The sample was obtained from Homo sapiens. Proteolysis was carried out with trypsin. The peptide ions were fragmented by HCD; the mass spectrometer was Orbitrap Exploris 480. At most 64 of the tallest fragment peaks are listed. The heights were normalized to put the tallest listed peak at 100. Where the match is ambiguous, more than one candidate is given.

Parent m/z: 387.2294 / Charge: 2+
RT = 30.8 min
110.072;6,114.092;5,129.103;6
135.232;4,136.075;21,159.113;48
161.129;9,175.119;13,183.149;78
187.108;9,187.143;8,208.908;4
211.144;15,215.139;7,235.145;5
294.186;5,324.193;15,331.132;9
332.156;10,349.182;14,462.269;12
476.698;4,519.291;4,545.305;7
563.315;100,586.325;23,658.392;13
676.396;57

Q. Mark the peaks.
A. {"y5+": 563.315, "a2+": 183.149, "y6+": 676.396, "b2+": 211.144, "y3+": 349.182, "y1+": 175.119, "y6-H2O+": 658.392, "y4+": 462.269, "y3-NH3+": 332.156, "internal LT-CO": 187.143, "y5-H2O+": 545.305, "internal LT": 215.139, "b3-H2O+": 294.186}

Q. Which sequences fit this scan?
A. PLTLSSR
Chance of being right: 0.99

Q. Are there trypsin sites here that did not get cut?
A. There are none.

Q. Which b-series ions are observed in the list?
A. b2.

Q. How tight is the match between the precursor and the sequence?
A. Theoretical m/z 387.2294; mass error -0.1 ppm.

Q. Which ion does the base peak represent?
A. The ion observed at m/z 563.315 is y5+. It represents the last 5 residues (TLSSR), charge 1+.